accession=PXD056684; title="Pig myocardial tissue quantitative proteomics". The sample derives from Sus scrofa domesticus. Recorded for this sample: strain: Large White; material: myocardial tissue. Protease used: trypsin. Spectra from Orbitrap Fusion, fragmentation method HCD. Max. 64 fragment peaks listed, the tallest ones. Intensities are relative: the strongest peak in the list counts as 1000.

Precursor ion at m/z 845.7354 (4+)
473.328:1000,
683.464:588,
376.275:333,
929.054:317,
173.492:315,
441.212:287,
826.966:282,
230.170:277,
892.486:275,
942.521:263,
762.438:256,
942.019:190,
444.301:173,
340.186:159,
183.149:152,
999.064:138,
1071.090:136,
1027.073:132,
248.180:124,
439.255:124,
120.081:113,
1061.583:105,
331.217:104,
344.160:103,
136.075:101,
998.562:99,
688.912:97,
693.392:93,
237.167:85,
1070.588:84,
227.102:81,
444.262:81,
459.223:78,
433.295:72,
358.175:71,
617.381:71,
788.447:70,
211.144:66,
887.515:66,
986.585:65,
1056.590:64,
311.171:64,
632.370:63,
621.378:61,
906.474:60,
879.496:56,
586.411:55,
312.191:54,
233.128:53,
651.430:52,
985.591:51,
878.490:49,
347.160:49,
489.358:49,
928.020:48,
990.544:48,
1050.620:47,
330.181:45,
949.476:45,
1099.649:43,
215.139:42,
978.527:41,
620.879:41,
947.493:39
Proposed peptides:
  [TMT6plex]-TIPYSDK[TMT6plex]LFEMVLGSPPYTVPLPK[TMT6plex] (confidence 99%)
PTMs: a TMT 6/10/11-plex tag on the N-terminus, a TMT 6/10/11-plex tag on K7 and a TMT 6/10/11-plex tag on K24
Molecular formula: C152[13C]12H258N29[15N]3O41S
Monoisotopic mass: 3378.9122 Da
Bond coverage: 15 of 23
Stretches of unproven order: P3-D6, F9-E10, P16-V20
Labelled peaks:
473.328:1000 [y2],
683.464:588 [y4],
376.275:333 [y1],
929.054:317 [unknown],
173.492:315 [unknown],
441.212:287 [unknown],
826.966:282 [b10++],
230.170:277 [intact tag],
892.486:275 [b11++],
942.521:263 [b12++ isotope],
762.438:256 [unknown],
942.019:190 [b12++],
444.301:173 [b2],
340.186:159 [unknown],
183.149:152 [IP-CO internal],
999.064:138 [b13++ isotope],
1071.090:136 [b15++ isotope],
1027.073:132 [b14++],
248.180:124 [unknown],
439.255:124 [unknown],
120.081:113 [immonium F],
1061.583:105 [b15-H2O++],
331.217:104 [b1],
344.160:103 [unknown],
136.075:101 [immonium Y],
998.562:99 [b13++],
688.912:97 [b8++],
693.392:93 [unknown],
237.167:85 [y2++],
1070.588:84 [b15++],
227.102:81 [unknown],
444.262:81 [unknown],
459.223:78 [PPYT internal],
433.295:72 [unknown],
358.175:71 [PPY internal],
617.381:71 [unknown],
788.447:70 [unknown],
211.144:66 [IP internal],
887.515:66 [unknown],
986.585:65 [unknown],
1056.590:64 [unknown],
311.171:64 [unknown],
632.370:63 [b7++],
621.378:61 [y9++ isotope],
906.474:60 [b6],
879.496:56 [unknown],
586.411:55 [y3],
312.191:54 [unknown],
233.128:53 [unknown],
651.430:52 [unknown],
985.591:51 [unknown],
878.490:49 [unknown],
347.160:49 [unknown],
489.358:49 [unknown],
928.020:48 [unknown],
990.544:48 [unknown],
1050.620:47 [unknown],
330.181:45 [unknown],
949.476:45 [unknown],
1099.649:43 [unknown],
215.139:42 [unknown],
978.527:41 [unknown],
620.879:41 [y9++],
947.493:39 [unknown]